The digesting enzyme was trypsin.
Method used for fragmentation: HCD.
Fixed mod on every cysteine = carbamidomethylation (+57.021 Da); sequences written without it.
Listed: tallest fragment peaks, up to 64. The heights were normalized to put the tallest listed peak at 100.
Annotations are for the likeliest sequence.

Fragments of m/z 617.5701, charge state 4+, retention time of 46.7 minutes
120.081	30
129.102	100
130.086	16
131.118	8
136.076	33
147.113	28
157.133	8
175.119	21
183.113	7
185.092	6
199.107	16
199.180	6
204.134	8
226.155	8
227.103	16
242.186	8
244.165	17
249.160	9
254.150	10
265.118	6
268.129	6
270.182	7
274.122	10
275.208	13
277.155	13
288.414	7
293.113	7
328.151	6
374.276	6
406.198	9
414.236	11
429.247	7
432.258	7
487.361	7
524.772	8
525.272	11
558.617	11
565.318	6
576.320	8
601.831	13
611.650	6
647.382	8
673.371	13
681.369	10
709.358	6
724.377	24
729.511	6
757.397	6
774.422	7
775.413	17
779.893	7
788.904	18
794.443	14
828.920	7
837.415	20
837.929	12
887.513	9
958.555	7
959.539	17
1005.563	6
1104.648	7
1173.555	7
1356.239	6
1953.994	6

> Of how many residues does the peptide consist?
It has 20 residues.

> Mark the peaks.
147.11 (y1); 275.21 (y2); 374.28 (y3); 487.36 (y4); 729.51 (y6); 724.38 (y12++); 788.90 (y13++); 837.42 (y14++); 558.62 (y14+++); 242.19 (b2); 647.38 (b5); 794.44 (b6); 129.10 (y1-H2O); 130.09 (y1-NH3); 779.89 (y13-H2O++); 328.15 (int PET); 406.20 (int IYE); 120.08 (F immonium); 136.08 (Y immonium)

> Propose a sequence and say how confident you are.
IKIYEFPETDDEEENKLVKK (confidence 99%)

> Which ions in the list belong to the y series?
y1, y2, y3, y4, y6, y12, y13 and y14.

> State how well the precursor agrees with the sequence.
Against the calculated m/z of 617.5705, the error is -0.7 ppm.

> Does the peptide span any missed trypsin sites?
3, located after K2, K16 and K19.